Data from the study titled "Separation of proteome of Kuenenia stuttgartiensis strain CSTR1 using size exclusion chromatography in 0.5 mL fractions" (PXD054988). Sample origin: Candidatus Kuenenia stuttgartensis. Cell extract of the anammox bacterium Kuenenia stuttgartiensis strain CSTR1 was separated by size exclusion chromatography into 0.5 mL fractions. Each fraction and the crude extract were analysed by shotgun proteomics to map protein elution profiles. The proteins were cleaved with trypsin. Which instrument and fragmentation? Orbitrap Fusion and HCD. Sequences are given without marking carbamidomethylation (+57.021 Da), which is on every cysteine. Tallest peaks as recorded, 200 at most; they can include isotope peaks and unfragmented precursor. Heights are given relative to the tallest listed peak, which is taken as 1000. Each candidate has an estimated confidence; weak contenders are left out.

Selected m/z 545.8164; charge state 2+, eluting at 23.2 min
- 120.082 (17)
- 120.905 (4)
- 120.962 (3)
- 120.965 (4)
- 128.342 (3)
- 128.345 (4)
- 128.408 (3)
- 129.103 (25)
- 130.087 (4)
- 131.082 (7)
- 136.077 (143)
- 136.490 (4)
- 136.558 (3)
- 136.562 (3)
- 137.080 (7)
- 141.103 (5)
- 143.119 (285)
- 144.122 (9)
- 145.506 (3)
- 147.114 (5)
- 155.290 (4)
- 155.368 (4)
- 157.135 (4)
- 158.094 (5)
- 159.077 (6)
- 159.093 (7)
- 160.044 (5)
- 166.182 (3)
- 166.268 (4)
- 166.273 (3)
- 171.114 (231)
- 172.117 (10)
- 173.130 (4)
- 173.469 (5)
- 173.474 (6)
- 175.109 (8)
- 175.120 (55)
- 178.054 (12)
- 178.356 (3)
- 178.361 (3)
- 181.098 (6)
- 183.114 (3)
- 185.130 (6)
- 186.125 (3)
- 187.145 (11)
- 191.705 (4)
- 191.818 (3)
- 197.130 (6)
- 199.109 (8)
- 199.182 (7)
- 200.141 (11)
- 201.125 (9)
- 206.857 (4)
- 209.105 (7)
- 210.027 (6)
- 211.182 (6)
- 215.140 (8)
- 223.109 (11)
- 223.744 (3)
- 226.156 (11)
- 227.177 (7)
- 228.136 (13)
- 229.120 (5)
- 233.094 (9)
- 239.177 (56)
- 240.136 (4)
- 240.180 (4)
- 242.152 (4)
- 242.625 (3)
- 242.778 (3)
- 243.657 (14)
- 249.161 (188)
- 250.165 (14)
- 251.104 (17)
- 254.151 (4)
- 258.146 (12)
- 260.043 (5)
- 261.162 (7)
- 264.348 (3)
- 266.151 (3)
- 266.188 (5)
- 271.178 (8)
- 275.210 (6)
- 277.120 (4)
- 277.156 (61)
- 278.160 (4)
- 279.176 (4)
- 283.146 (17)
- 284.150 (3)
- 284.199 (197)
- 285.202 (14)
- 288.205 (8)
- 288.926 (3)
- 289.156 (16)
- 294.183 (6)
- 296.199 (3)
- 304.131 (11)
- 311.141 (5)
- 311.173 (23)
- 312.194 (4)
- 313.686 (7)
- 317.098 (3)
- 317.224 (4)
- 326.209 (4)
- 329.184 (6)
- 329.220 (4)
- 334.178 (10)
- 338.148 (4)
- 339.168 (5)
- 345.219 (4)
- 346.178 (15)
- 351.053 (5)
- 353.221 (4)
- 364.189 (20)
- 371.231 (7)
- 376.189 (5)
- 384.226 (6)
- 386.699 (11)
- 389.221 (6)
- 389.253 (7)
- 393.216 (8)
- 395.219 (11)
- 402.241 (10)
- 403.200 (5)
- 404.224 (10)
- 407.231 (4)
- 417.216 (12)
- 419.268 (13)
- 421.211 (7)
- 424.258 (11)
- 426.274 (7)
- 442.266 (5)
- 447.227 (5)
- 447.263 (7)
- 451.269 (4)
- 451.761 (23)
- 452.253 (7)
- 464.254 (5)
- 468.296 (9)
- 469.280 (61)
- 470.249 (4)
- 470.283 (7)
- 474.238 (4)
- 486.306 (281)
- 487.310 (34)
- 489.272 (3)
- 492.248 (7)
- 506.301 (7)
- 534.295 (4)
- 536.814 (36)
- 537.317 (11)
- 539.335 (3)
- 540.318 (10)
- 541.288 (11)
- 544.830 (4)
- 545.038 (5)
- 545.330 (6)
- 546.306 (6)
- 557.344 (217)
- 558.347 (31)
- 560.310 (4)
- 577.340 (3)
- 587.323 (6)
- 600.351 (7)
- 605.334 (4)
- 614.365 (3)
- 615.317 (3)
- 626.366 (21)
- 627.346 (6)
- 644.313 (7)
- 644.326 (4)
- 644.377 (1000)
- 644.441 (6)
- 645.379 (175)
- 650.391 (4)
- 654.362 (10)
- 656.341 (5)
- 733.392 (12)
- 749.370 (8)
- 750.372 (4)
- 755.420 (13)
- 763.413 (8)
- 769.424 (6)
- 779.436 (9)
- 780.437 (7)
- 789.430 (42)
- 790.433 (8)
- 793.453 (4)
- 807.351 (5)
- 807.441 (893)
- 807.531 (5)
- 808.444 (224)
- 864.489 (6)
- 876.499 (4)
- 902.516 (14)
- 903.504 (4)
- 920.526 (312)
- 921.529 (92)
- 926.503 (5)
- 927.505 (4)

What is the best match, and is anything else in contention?
GILYSAPTIR
Confidence: almost certain

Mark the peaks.
175.12  y1
288.21  y2
389.25  y3
486.31  y4
557.34  y5
279.18  y5++
644.38  y6
807.44  y7
404.22  y7++
920.53  y8
171.11  b2
284.20  b3
447.26  b4
534.30  b5
605.33  b6
158.09  y1-NH3
271.18  y2-NH3
468.30  y4-H2O
469.28  y4-NH3
539.34  y5-H2O
540.32  y5-NH3
626.37  y6-H2O
627.35  y6-NH3
313.69  y6-H2O++
789.43  y7-H2O
395.22  y7-H2O++
902.52  y8-H2O
903.50  y8-NH3
451.76  y8-H2O++
452.25  y8-NH3++
266.19  b3-H2O
587.32  b6-H2O
143.12  a2
419.27  a4
506.30  a5
577.34  a6
536.81  parent-H2O++
131.08  internal-SA-CO
159.08  internal-SA
181.10  internal-PT-H2O
187.15  internal-TI-CO
197.13  internal-TI-H2O
199.11  internal-PT
199.18  internal-IL-CO
215.14  internal-TI
223.11  internal-YS-CO
227.18  internal-IL
233.09  internal-YS-H2O
249.16  internal-LY-CO
251.10  internal-YS
277.16  internal-LY
294.18  internal-PTI-H2O
312.19  internal-PTI
346.18  internal-LYS-H2O
364.19  internal-LYS
136.08  imm. Y
144.12  a2 iso1
172.12  b2 iso1
250.17  internal-LY-CO iso1
278.16  internal-LY iso1
285.20  b3 iso1
470.28  y4-NH3 iso1
487.31  y4 iso1
537.32  parent-H2O++ iso1
558.35  y5 iso1
645.38  y6 iso1
790.43  y7-H2O iso1
808.44  y7 iso1
921.53  y8 iso1

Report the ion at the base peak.
Assignment for m/z 644.377: y6, i.e. the last 6 residues (SAPTIR), charge 1+.

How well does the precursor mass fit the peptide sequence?
Error 0.0 ppm vs. calculated m/z 545.8164.

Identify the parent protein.
Multifunctional fusion protein (secF, A0A6G7GKN5, Kuenenia stuttgartiensis), residues 275 to 284 (shared; other genes: 1).